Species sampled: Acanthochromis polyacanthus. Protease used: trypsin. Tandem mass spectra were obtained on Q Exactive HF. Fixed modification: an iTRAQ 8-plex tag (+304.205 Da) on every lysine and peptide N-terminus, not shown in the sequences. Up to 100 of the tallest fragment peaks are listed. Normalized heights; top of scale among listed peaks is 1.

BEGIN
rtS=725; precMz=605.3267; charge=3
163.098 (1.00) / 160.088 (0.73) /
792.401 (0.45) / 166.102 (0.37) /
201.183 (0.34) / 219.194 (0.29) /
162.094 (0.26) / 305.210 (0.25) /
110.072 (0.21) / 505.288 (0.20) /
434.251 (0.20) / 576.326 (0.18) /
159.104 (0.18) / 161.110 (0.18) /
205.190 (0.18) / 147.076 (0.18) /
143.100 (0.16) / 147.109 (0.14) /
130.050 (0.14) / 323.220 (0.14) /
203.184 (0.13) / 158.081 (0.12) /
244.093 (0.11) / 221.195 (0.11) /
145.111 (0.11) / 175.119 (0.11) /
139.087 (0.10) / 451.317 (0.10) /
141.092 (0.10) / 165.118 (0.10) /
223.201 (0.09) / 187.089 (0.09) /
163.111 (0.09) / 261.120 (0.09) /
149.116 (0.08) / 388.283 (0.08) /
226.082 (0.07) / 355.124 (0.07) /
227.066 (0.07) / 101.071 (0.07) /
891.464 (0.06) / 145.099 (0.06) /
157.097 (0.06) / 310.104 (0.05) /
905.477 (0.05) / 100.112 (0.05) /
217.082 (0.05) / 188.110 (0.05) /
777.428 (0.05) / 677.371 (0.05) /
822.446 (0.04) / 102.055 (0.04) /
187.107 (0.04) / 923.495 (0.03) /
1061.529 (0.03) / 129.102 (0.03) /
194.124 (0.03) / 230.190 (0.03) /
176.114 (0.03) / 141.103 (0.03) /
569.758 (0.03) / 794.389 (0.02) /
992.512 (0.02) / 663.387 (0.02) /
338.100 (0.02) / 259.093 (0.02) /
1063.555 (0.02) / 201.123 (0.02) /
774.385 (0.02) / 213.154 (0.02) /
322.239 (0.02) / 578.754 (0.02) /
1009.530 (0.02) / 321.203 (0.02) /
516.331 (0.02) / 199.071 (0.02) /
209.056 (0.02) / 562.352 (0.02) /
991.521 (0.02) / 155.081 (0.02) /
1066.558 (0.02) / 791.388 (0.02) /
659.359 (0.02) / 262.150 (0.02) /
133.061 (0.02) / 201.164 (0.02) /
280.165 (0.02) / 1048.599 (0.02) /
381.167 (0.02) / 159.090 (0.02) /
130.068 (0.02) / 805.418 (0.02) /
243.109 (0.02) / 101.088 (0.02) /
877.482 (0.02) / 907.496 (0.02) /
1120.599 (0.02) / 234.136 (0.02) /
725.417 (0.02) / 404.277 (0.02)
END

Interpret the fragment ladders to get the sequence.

The neutral mass of the precursor (m/z 605.3267, 3+) is 1812.958 Da.

From the C-terminus, the y series, with water plus one proton (19.018) as its origin:
y1 147.076: +128.058 = Q
y2 261.120: +114.044 = N
y4 822.446: +561.326 = perhaps E + K(+304.21) (order unknown)
y5 923.495: +101.049 = T
Intact peptide (MH+) less the final y ion: 890.47 = an unread stretch

b series read N-terminus first; origin at a proton (1.007):
b1 434.251: +433.244 = E with the terminal +304.21
b2 505.288: +71.037 = A
b3 576.326: +71.038 = A
b4 677.371: +101.045 = T
b5 792.401: +115.030 = D
b6 891.464: +99.063 = V
b7 992.512: +101.048 = T

Combined: EAATDVT[561.326]NQ. These steps give only the mass of each gap.

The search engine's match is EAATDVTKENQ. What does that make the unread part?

- K[iTRAQ8plex]E: calculated 561.343, observed 561.326
Whole peptide: calculated 1812.968 Da, measured 1812.958.

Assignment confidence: very high
Assignments:
immonium Q: 101.071
immonium E: 102.055
y1-NH3: 130.050
y1: 147.076
y2-H2O: 243.109
y2-NH3: 244.093
y2: 261.120
tag ion: 305.210
b1: 434.251
b2: 505.288
b3: 576.326
b4-H2O: 659.359
TKE internal: 663.387
b4: 677.371
b5-H2O: 774.385
b9++: 777.428
b5: 792.401
y4-NH3: 805.418
y4: 822.446
b6: 891.464
y5-H2O: 905.477
y5: 923.495
b7: 992.512